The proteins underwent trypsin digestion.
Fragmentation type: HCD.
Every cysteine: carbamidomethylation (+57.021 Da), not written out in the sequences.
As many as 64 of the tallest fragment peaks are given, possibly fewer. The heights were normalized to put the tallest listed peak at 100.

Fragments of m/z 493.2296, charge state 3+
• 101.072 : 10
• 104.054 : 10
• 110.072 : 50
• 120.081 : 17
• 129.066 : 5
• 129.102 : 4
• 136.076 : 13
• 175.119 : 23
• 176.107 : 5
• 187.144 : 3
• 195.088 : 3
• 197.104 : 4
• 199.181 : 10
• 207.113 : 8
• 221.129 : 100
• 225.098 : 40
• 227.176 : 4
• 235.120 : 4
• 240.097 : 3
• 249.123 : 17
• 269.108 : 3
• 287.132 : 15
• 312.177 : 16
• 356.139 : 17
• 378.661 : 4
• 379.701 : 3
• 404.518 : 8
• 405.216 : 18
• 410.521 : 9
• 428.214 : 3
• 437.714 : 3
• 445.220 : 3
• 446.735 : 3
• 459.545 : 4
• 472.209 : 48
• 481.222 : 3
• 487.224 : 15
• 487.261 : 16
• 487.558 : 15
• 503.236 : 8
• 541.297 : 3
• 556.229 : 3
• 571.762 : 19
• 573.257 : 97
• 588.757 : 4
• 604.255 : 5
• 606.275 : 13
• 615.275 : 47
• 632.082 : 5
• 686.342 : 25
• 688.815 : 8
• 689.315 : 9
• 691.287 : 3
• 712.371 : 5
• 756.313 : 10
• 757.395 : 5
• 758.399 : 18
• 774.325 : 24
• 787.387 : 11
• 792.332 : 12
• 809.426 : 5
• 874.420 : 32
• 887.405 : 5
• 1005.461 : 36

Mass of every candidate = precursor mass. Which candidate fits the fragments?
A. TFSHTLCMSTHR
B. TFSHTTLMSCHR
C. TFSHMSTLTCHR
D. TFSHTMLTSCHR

C, that is, TFSHMSTLTCHR. Matched ions (b and y): 9 for A, 9 for B, 18 for C and 9 for D.

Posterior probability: 99%
Fragment annotation:
104.05,imm(M)
110.07,imm(H)
120.08,imm(F)
175.12,y1
197.10,int. SH-CO
221.13,a2
225.10,int. SH
249.12,b2
269.11,int. HM
287.13,y4++
312.18,y2
356.14,int. SHM
410.52,y10+++
437.71,y7++
459.55,y11+++
472.21,y3
487.22,p-H2O+++
487.56,p-H2O+++ isotope
503.24,y8++
556.23,y4-NH3
571.76,y9++
573.26,y4
604.26,b5
606.28,y10-H2O++
615.28,y10++
686.34,y5
688.82,y11++
689.32,y11++ isotope
691.29,b6
774.33,b7-H2O
787.39,y6
792.33,b7
874.42,y7
887.41,b8-H2O
1005.46,y8